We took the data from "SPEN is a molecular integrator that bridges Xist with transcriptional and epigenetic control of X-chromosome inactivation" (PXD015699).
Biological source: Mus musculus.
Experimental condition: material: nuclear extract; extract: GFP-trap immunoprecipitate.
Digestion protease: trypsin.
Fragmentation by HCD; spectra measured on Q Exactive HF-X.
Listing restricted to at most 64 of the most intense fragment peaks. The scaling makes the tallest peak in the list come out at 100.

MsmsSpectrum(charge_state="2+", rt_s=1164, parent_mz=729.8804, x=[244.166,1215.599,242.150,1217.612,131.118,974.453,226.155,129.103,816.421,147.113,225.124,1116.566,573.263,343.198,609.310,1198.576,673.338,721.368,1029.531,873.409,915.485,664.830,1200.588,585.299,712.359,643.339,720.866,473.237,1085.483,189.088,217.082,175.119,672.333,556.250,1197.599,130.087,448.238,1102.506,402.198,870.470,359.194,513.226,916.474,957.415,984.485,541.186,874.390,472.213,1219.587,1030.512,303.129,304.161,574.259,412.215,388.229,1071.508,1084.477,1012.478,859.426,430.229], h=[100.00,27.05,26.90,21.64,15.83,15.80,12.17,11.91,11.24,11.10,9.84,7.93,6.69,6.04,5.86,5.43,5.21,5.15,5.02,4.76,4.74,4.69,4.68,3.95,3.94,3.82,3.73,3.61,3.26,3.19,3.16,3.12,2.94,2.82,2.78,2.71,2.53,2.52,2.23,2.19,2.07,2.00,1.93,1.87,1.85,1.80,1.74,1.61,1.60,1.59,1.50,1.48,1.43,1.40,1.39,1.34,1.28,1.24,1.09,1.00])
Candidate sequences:
1. IQTSNVTNKNDPK	near certain
Calculated monoisotopic mass: 1457.7474 Da
Bond coverage: 10 of 12
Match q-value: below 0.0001
Observed mass: 1457.746 Da
Order not fixed by the main ion series: T7-K9
What each peak is:
- 244.166: y2
- 1215.599: b11
- 242.150: b2
- 1217.612: y11
- 226.155: y2-H2O
- 129.103: y1-H2O
- 816.421: y7
- 147.113: y1
- 225.124: b2-NH3
- 1116.566: y10
- 343.198: b3
- 609.310: y11 2+
- 1198.576: b11-NH3
- 673.338: y12 2+
- 721.368: prec-NH3 2+
- 1029.531: y9
- 915.485: y8
- 664.830: y12-NH3 2+
- 1200.588: y11-NH3
- 643.339: b6
- 473.237: y4
- 189.088: internal-TS
- 130.087: y1-NH3
- 402.198: internal-TSNV
- 359.194: y3
- 472.213: internal-NKND
- 303.129: internal-TSN
- 412.215: b4-H2O
- 430.229: b4